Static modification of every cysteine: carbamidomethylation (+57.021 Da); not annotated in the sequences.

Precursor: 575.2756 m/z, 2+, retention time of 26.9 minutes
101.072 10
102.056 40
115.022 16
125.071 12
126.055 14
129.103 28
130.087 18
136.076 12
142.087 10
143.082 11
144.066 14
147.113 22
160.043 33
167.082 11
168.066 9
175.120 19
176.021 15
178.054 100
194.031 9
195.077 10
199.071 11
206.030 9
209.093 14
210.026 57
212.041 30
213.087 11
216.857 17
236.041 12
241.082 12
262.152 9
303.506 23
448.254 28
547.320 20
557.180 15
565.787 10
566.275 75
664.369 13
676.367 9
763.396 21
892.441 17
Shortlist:
#1 QEESEVSVSR: 0.99
Elemental formula: C45H76N14O21
Calculated mass: 1148.5309 Da
Bonds covered: 7 of 9
Measured neutral mass: 1148.537 Da
Ions assigned:
101.072 10 a1
102.056 40 imm(E)
115.022 16 ?
125.071 12 ?
126.055 14 ?
129.103 28 ?
130.087 18 ?
136.076 12 ?
142.087 10 ?
143.082 11 ?
144.066 14 ?
147.113 22 ?
160.043 33 ?
167.082 11 ?
168.066 9 ?
175.120 19 y1
176.021 15 ?
178.054 100 ?
194.031 9 ?
195.077 10 ?
199.071 11 ?
206.030 9 ?
209.093 14 ?
210.026 57 ?
212.041 30 ?
213.087 11 ?
216.857 17 ?
236.041 12 ?
241.082 12 b2-NH3
262.152 9 y2
303.506 23 ?
448.254 28 y4
547.320 20 y5
557.180 15 ?
565.787 10 ?
566.275 75 precursor-H2O++
664.369 13 ?
676.367 9 y6
763.396 21 y7
892.441 17 y8

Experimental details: The specimen is from Cohnella sp. A xanthan-degrading Cohnella sp. isolate from spoiled food thickener was grown on LB, glucose mineral medium or xanthan mineral medium. Culture supernatant secretomes (three biological replicates per medium) were compared by label-free proteomics to find xanthan-induced enzymes, leading to the xanthanase CspXan9 and its novel CBM66 xanthan-binding module. The protease here was trypsin. Setup: Q Exactive HF, HCD.